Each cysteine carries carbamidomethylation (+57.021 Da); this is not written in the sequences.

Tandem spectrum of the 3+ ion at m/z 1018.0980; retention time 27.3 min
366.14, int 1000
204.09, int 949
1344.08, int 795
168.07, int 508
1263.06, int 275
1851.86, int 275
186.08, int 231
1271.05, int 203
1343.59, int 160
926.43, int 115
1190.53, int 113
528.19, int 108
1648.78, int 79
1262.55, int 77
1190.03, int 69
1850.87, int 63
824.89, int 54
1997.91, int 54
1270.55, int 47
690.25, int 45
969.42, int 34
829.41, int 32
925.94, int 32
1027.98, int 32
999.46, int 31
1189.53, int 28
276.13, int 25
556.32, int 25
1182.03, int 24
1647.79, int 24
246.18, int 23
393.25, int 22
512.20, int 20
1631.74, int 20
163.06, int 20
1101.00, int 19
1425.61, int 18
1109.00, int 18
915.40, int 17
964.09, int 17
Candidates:
1) LAFQNMN[+1403.5073]GSEYFVK via the M+1 peak (prob. 90%)
Modifications: an N-glycan of composition HexNAc3Hex4Fuc1 on N7
Monoisotopic mass: 3050.2836 Da
Share of listed intensity explained: 69%
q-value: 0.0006
Species: Homo sapiens
Neutral mass: 3051.272 Da (M+1 peak)
Residues whose order the peaks leave open: L1-N7, G8-E10, V13-K14
Interpreted peaks: 168.07 = ox HexNAc-2H2O, 186.08 = ox HexNAc-H2O, 204.09 = ox HexNAc, 246.18 = y2, 276.13 = internal FQ, 366.14 = ox HexHexNAc, 393.25 = y3, 512.20 = ox HexHexNAcFuc, 528.19 = ox Hex2HexNAc, 556.32 = y4, 829.41 = y7, 925.94 = Y1^2, 926.43 = y8-17, 1189.53 = Y4^2, 1190.03 = Y4^2+i, 1190.53 = Y4^2+2i, 1270.55 = Y5^2, 1271.05 = Y5^2+i, 1647.79 = Y0, 1850.87 = Y1, 1851.86 = Y1+i

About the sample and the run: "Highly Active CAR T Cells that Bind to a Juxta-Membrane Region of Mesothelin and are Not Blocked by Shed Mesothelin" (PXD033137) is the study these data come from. The specimen is from Homo sapiens. Sample details: extract: anti-MSLN affinity-purified shed MSLN, trypsin digest; fraction: fraction 5. Enzyme: trypsin. Run on Orbitrap Fusion.